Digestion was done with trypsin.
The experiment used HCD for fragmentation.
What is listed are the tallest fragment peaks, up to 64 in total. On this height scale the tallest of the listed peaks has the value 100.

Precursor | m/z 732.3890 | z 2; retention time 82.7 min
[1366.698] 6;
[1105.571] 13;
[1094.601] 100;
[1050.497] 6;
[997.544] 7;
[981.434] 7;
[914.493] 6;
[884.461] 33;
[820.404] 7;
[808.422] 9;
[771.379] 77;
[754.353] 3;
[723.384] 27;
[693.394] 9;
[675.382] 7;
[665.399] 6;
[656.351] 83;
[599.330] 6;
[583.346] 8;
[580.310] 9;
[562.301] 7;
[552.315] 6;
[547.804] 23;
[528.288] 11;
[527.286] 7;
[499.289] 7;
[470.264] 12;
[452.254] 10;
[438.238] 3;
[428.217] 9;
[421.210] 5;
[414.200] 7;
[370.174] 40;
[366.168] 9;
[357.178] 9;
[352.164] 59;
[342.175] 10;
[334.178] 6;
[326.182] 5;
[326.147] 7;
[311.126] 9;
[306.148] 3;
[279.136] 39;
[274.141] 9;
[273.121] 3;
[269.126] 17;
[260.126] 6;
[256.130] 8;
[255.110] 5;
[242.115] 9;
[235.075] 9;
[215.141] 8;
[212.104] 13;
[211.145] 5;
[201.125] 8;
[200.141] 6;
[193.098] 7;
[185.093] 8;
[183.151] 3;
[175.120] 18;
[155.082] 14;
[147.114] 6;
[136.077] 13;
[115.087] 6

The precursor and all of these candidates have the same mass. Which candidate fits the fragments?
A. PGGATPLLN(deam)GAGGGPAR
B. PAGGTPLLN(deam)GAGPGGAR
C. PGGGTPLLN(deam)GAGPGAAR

It is C, PGGGTPLLN(deam)GAGPGAAR.

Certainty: 99%
Fragment assignments: 1094.601 -> y12, 656.351 -> y8, 771.379 -> y9, 352.164 -> b5-H2O, 370.174 -> b5, 884.461 -> y10, 723.384 -> parent-H2O^2, 547.804 -> y12^2, 175.120 -> y1, 269.126 -> b4, 155.082 -> b2, 212.104 -> b3, 528.288 -> y6, 357.178 -> int LN(deam)GA, 808.422 -> b9, 693.394 -> b8, 580.310 -> b7, 256.130 -> int GTP, 562.301 -> b7-H2O, 997.544 -> y11, 675.382 -> b8-H2O, 599.330 -> y7, 665.399 -> a8, 552.315 -> a7, 1366.698 -> y16, 211.145 -> int PL, 183.151 -> int PL-CO, 273.121 -> int GGGT, 754.353 -> y9-NH3